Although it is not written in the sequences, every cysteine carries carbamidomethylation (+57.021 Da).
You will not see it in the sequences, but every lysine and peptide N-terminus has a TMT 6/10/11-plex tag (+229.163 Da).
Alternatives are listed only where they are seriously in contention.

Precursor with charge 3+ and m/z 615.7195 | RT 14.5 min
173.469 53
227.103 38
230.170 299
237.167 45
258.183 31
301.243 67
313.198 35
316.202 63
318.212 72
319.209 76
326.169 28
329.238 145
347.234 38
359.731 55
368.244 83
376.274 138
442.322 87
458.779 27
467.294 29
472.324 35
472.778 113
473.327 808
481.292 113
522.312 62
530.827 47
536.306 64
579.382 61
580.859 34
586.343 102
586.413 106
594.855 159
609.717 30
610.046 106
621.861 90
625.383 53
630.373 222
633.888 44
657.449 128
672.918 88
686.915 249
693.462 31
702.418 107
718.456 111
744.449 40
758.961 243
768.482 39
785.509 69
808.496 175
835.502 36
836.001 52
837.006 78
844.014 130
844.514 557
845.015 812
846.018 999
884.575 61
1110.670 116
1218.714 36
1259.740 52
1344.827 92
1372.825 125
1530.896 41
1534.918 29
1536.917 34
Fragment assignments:
  376.274 y1 +K
  473.327 y2 +P
  237.167 y2++
  586.413 y3 +L
  657.449 y4 +A
  785.509 y5 +Q
  884.575 y6 +V
  1110.670 y8 +PE
  633.888 y9++ +R
  702.418 y10++ +H
  758.961 y11++ +L
  329.238 b1 +V
  442.322 b2 +L
  579.382 b3 +H
  368.244 b4++ +R
  481.292 b6++ +PE
  530.827 b7++ +V
  594.855 b8++ +Q
  1259.740 b9 +A
  630.373 b9++
  1372.825 b10 +L
  686.915 b10++
  768.482 y5-NH3
  718.456 b4-NH3
  359.731 b4-NH3++
  472.778 b6-NH3++
  522.312 b7-NH3++
  586.343 b8-NH3++
  621.861 b9-NH3++
  301.243 a1
  1344.827 a10
  609.717 parent-H2O+++
  610.046 parent-NH3+++
  227.103 int. PE
  326.169 int. PEV
  230.170 intact tag
Candidate: VLHRPEVQALPK - 99%
Modified residues: only the fixed ones; Monoisotopic mass: 1844.1402 Da; Error: -1.9 ppm; Stretches of unproven order: P5-E6

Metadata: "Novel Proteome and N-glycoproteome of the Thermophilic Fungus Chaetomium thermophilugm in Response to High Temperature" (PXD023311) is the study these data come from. The sample derives from Thermochaetoides thermophila. The sample: strain: CGMCC 3.17990; material: mycelium; medium: CCM medium; time: 3 days growth; temperature: 30, 50 and 55 °C mixed in one TMT set; fraction: 3. The proteins underwent trypsin digestion. MS/MS on Q Exactive Plus, fragmentation by HCD.